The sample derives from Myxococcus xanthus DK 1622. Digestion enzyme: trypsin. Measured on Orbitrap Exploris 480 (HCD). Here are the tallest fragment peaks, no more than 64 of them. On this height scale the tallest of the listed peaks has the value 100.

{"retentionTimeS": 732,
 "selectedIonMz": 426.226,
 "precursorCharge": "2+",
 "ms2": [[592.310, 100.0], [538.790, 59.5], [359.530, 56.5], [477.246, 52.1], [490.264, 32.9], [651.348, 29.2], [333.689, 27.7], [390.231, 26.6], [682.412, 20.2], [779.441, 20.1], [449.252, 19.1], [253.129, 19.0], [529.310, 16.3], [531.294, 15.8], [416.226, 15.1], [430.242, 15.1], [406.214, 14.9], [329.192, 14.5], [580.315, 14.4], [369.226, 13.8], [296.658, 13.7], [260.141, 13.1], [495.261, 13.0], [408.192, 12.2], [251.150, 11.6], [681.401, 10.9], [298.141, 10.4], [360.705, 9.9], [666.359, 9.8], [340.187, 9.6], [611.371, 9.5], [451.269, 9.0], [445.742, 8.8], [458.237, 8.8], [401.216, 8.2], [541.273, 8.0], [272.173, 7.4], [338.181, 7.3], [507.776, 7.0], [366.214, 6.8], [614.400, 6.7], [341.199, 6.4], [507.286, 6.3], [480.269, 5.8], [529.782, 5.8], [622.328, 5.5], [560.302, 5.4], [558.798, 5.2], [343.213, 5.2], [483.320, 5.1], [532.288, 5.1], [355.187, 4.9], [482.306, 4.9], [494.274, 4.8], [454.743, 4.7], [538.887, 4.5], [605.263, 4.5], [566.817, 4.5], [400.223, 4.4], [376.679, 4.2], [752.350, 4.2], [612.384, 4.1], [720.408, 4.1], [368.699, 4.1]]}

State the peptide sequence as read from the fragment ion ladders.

The precursor's neutral mass is 850.437 Da, given m/z 426.226 and charge 2+.

Beginning at water plus a proton (19.018), read the y ions from the C-terminus:
y2 253.129: +234.111 = a gap that fits A + Y, or F + S, or H + P (order open)
y3 366.214: +113.085 = L/I
y4 495.261: +129.047 = E
y5 592.310: +97.049 = P
y6 720.408: +128.098 = K
From the end of the y ladder to the whole peptide (MH+): 131.04 = M

The steps fix MKPEL(234.111 Da), where a mass stands for residues that they leave open. Leu and Ile weigh the same, so both are written L.

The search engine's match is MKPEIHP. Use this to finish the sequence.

HP accounts for the 234.111 gap (calc. 234.112).
Its calculated mass is 850.437 Da, and the precursor gives 850.437.

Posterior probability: 0.98
Peak annotations: 253.129 = y2 | 260.141 = b2 | 296.658 = y5++ | 340.187 = internal-PEI | 360.705 = y6++ | 366.214 = y3 | 368.699 = b6++ | 477.246 = y4-H2O | 495.261 = y4 | 592.310 = y5 | 720.408 = y6